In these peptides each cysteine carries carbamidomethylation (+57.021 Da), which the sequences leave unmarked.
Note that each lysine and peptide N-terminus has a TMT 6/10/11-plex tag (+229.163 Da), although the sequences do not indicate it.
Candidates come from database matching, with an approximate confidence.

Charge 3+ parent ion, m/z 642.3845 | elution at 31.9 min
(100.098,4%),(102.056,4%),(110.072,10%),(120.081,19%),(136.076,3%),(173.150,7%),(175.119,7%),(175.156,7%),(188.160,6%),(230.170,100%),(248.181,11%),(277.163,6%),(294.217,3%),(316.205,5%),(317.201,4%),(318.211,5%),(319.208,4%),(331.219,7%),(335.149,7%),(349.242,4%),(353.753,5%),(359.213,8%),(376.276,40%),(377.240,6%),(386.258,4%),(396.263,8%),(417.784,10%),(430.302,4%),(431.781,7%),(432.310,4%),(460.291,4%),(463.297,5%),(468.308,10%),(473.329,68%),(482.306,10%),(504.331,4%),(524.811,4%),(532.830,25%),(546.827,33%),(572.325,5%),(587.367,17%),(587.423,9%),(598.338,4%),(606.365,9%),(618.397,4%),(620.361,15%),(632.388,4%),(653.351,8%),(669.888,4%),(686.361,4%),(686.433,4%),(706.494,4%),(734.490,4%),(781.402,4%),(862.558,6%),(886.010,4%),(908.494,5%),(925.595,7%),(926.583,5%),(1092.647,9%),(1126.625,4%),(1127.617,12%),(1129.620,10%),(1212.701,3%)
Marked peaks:
ion	m/z
y1 +K	376.276
y2 +P	473.329
y3 +N	587.367
y4 +V	686.433
b1 +K	587.423
b1^2	294.217
b2 +F	734.490
b3^2 +G	396.263
b4 +A	862.558
b4^2	431.781
b5^2 +T	482.306
b6 +E	1092.647
b6^2	546.827
b7^2 +F	620.361
b8^2 +V	669.888
a2	706.494
E immonium	102.056
F immonium	120.081
tag ion	230.170
Proposed peptides:
1. KFGATEFVNPK (secure)
Modifications: only the fixed ones | Chemical formula: C82[13C]12H148N17[15N]3O22 | Theoretical neutral mass: 1924.1391 Da | Precursor error: -3.8 ppm | Matched intensity: 57% | Backbone bonds with an ion: 10 of 10 | Protein: S-(hydroxymethyl)glutathione dehydrogenase (adh5, Q6NXA6) | Protein positions: 236-246 | Order not shown by the fragments: none

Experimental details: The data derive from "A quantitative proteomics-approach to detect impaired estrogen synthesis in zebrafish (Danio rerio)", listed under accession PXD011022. Sample source (organism): Danio rerio. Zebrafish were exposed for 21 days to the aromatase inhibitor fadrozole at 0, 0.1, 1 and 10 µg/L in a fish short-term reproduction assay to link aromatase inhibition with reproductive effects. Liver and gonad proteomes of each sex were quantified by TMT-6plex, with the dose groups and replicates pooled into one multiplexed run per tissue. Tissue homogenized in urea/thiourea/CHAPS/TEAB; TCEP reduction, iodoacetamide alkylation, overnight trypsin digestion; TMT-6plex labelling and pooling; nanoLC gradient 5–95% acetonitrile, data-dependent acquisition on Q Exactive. Sample conditions: material: testis; time: 21 days exposure. The protein sample was treated with trypsin for digestion. For these measurements the instrument was Q Exactive.